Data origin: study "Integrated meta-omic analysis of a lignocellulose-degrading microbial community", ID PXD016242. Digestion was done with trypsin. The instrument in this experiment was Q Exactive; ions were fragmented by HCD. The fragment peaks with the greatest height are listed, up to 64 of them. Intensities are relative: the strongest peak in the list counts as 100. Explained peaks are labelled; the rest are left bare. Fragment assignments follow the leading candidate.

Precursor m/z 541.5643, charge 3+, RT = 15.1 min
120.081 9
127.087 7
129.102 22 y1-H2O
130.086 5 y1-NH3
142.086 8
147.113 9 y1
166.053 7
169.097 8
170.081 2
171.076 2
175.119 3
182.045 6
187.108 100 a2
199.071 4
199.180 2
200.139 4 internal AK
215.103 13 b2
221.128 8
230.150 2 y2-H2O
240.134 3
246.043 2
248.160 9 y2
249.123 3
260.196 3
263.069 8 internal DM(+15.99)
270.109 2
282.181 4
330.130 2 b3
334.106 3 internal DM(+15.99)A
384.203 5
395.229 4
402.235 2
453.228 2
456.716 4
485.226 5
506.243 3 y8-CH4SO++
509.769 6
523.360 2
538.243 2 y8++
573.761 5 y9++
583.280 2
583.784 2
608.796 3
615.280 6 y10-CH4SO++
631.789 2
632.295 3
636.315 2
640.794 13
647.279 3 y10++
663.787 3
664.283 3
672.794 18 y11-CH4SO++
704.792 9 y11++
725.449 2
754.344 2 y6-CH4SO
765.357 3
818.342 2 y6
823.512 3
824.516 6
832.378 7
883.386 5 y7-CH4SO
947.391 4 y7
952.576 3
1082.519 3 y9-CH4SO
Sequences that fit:
1. DVDM(+15.99)AKEMM(+15.99)EYTK | 0.55
2. DVDM(+15.99)AKEM(+15.99)MEYTK | 0.45
These differ only in where the modification sits.
Protein: Flagellin (fla, L7VMT1)
Species: Thermoclostridium stercorarium
Measured neutral mass: 1621.671 Da